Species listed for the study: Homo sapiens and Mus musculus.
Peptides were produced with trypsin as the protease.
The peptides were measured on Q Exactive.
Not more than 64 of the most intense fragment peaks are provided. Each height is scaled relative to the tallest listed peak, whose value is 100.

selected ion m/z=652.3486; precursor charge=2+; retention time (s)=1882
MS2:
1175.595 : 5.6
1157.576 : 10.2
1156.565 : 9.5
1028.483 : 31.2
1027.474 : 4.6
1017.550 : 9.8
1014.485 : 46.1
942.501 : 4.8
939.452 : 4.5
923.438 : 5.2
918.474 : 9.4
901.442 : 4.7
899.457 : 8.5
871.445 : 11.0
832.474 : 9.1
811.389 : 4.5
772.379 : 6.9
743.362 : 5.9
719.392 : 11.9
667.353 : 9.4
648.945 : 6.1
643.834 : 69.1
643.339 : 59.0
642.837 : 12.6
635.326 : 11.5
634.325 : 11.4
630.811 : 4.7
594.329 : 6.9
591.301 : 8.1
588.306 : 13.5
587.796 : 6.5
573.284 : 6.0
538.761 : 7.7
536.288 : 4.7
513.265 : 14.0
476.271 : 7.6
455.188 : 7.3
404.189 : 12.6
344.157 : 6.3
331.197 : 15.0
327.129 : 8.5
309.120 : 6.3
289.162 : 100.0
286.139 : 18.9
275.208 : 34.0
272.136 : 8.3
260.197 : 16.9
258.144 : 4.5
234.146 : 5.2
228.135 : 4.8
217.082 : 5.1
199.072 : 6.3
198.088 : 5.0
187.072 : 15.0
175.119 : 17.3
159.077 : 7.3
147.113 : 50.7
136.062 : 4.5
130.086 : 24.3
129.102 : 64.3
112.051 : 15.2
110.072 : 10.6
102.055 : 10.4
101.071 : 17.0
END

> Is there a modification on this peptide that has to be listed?
The answer is no.

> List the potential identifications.
QSQQLKDSELK
Chance of being right: 0.99

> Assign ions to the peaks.
mz,ion
101.071,a1
102.055,imm E
129.102,y1-H2O
130.086,y1-NH3
147.113,y1
198.088,b2-H2O
199.072,b2-NH3
260.197,y2
327.129,b3-NH3
344.157,b3
455.188,b4-NH3
476.271,y4
536.288,y9-NH3++
573.284,y5-H2O
591.301,y5
643.339,parent-H2O++
643.834,parent-NH3++
719.392,y6
811.389,b7-NH3
832.474,y7
1027.474,b9-NH3
1157.576,b10

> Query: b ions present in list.
b3 and b10.